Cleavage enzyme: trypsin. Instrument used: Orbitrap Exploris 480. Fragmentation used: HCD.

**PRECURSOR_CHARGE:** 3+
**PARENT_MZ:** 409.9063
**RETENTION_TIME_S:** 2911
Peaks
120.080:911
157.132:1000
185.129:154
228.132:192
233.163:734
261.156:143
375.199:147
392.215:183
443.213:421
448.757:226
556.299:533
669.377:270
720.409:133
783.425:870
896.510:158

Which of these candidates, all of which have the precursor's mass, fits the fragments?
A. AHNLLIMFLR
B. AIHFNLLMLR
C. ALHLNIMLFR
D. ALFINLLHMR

D, namely ALFINLLHMR. Matched fragment ions of the b and y series: 0 for A, 1 for B, 1 for C and 8 for D.

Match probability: 99%
Matched peaks:
443.213: y3
556.299: y4
669.377: y5
783.425: y6
392.215: y6^2
896.510: y7
448.757: y7^2
185.129: b2
157.132: a2
228.132: int. IN
233.163: int. LF-CO
261.156: int. LF
375.199: int. FIN
120.080: immonium F